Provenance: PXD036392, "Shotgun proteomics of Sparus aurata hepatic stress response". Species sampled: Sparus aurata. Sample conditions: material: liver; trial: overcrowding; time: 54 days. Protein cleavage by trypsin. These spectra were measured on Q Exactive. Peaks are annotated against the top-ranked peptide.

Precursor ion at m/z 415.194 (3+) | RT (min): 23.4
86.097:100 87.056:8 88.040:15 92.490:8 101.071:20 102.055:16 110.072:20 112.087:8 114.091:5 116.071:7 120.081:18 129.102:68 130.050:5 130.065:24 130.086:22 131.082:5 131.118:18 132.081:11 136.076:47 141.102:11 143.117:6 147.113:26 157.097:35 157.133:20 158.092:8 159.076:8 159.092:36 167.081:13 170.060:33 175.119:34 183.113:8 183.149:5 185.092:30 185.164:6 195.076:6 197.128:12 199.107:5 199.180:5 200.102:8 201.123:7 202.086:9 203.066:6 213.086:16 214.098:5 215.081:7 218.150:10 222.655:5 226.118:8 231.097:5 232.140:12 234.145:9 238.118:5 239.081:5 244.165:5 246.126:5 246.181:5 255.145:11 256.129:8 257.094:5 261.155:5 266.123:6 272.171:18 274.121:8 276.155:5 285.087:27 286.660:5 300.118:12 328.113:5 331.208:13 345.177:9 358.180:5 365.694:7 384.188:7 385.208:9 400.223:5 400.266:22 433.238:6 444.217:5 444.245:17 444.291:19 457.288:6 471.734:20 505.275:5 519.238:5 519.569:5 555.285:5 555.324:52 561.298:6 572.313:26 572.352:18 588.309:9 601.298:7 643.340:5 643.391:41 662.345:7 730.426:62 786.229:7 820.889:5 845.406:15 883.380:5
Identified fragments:
mz,ion
88.040,imm D
112.087,imm R-NH3
158.092,y1-NH3
159.092,imm W
175.119,y1
255.145,y2-NH3
272.171,y2
274.121,a2
286.660,y5(2+)
365.694,y7(2+)
400.266,y3
471.734,y9(2+)
555.285,y5-NH3
572.313,y5
845.406,y8
Candidate sequences:
1. WDPDSAGDKPR [very strong, 99%]
Calculated monoisotopic mass: 1242.5629 Da | Cleavages seen: 7 of 10 | Protein: Succinate dehydrogenase [ubiquinone] iron-sulfur subunit, mitochondrial (SDHB, A0A671VKF0) | Measured neutral mass: 1242.560 Da